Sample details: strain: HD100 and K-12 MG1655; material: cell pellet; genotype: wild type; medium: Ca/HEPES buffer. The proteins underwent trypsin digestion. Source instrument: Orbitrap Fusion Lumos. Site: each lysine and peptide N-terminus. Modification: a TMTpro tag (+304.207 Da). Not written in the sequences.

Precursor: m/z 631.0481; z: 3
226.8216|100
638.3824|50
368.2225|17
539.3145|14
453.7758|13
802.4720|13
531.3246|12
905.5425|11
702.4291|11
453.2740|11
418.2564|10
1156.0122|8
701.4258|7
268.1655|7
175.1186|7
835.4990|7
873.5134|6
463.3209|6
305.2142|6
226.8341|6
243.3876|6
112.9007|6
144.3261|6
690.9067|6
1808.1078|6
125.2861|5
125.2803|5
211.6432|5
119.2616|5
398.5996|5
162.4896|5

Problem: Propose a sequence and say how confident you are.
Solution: SFVPVALATAVAATLR, 0.99

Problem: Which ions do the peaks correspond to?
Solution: 638.3824 (b3), 539.3145 (b2), 802.4720 (y8), 531.3246 (y5), 905.5425 (b6), 701.4258 (y7), 268.1655 (internal PVA), 175.1186 (y1), 873.5134 (y9), 305.2142 (tag ion)

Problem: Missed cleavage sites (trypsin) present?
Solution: There are none.

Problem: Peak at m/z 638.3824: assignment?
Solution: The identity of the m/z 638.3824 peak is b3: the first 3 residues (SFV), charge 1+.

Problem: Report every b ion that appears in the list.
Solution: b2, b3 and b6.

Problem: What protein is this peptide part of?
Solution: Chloride channel protein (eriC3, Q6MKL0), residues 194 to 209.